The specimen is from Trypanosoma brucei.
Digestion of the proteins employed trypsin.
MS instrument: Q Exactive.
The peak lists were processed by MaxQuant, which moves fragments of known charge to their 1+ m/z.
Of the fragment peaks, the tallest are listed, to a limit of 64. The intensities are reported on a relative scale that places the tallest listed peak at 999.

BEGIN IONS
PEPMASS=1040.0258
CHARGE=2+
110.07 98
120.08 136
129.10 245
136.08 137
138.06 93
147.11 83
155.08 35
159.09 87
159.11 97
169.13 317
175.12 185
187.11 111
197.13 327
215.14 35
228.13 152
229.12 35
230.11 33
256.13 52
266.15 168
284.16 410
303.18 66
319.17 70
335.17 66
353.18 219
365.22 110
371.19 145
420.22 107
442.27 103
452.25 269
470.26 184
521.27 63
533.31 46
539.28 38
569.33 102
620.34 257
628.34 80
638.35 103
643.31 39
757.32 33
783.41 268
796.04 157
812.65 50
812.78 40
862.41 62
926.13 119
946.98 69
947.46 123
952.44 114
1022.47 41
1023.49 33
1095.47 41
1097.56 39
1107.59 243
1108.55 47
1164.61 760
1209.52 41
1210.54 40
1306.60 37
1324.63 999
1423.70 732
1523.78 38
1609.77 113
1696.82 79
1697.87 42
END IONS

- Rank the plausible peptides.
    SVPVSSVVC(cam)GPNIYSLTGSR	almost certain

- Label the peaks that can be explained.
  136.08: Y immonium; 155.08: GP internal; 159.11: a2; 169.13: VP-CO internal; 175.12: y1; 187.11: b2; 197.13: VP internal; 215.14: LT internal; 228.13: NI internal; 266.15: b3-H2O; 284.16: b3; 319.17: y3; 365.22: b4-H2O; 371.19: PVSS internal; 420.22: y4; 442.27: a5; 452.25: b5-H2O; 470.26: b5; 533.31: y5; 539.28: b6-H2O; 569.33: PVSSVV internal; 620.34: y6; 638.35: b7-H2O; 783.41: y7; 946.98: y18++; 1107.59: y10; 1164.61: y11; 1324.63: y12; 1423.70: y13; 1696.82: y16

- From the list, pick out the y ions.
  y1, y3, y4, y5, y6, y7, y10, y11, y12, y13, y16 and y18.

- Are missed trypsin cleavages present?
  Count: 0.

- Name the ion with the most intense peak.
  Ion y12 is the peak at m/z 1324.63: the last 12 residues (CGPNIYSLTGSR), charge 1+.

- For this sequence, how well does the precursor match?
  Theoretical m/z = 1040.0306, thus error = -4.6 ppm.